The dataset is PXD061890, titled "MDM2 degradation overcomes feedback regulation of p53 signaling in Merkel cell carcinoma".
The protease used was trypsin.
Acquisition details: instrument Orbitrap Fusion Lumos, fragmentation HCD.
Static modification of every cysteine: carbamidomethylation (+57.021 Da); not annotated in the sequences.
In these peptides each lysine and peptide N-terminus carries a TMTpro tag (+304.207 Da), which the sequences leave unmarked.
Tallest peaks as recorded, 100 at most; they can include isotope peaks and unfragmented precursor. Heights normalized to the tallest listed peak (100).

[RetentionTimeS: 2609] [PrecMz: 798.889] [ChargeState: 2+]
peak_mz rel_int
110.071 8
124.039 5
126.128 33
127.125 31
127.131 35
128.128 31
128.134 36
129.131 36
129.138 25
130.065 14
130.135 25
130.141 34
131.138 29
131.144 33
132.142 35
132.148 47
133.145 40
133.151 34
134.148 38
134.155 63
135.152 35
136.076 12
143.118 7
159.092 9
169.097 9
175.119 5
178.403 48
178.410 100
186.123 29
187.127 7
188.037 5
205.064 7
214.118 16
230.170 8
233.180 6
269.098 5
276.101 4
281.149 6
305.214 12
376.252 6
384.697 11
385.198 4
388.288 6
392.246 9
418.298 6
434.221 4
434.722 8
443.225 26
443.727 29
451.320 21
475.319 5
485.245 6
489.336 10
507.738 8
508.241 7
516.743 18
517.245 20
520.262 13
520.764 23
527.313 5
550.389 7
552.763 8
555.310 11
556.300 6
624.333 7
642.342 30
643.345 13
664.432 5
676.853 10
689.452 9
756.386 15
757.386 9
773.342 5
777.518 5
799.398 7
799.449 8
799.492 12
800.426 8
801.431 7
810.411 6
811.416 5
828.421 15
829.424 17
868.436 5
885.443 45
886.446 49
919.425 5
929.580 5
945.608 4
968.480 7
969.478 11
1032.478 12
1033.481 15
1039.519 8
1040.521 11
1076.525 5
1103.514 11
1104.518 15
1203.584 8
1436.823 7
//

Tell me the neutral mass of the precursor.
The calculation (m/z − 1.00728) × 2 returns 1595.763 Da.

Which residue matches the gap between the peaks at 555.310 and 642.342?
Delta = 87.032; match: serine (S) (residue mass 87.032).

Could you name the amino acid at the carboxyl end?
It is tyrosine (Y).

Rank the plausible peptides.
SYSWGM[+15.9949]AVNVY (almost certain, 99%)

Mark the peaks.
reporter = 126.128, reporter = 127.125, reporter = 127.131, reporter = 128.128, reporter = 128.134, reporter = 129.131, reporter = 129.138, reporter = 130.135, reporter = 130.141, reporter = 131.138, reporter = 131.144, reporter = 132.142, reporter = 132.148, reporter = 133.145, reporter = 133.151, reporter = 134.148, reporter = 134.155, reporter = 135.152, imm. Y = 136.076, imm. W = 159.092, y2 = 281.149, cleaved tag = 305.214, b1 = 392.246, a2 = 527.313, b2 = 555.310, b3-H2O = 624.333, b3 = 642.342, b3 M+1 = 643.345, a4 = 800.426, a4 M+1 = 801.431, b4-H2O = 810.411, b4-H2O M+1 = 811.416, b4 = 828.421, b5 = 885.443, b5 M+1 = 886.446, b6-CH4SO = 968.480, b6 = 1032.478, b6 M+1 = 1033.481, b7-CH4SO = 1039.519, b7 = 1103.514, b7 M+1 = 1104.518

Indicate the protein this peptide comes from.
Microtubule-associated protein RP/EB family member 2 (MAPRE2, Q15555), residues 39 to 49.

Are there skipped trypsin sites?
The peptide contains none.

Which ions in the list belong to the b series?
b1, b2, b3, b4, b5, b6 and b7.

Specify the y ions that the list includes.
y2.